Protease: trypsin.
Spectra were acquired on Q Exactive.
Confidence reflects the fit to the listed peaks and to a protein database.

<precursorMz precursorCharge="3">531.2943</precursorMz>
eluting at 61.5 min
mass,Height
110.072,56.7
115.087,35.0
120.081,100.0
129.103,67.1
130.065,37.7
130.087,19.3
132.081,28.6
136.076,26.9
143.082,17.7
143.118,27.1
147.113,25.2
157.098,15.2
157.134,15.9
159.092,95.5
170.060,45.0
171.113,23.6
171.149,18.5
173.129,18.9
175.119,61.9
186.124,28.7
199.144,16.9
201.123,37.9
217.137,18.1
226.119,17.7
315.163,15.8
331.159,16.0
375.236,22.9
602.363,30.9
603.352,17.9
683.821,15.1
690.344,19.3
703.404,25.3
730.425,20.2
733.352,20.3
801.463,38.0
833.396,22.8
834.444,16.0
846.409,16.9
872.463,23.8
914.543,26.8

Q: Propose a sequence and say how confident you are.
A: WSLGPHLAQGGLVTR [99%]

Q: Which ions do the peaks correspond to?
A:
ion	m/z
y1+	175.119
y3+	375.236
y6+	602.363
y7+	730.425
y8+	801.463
y9+	914.543
y12++	603.352
y14++	703.404
immonium H	110.072
immonium W	159.092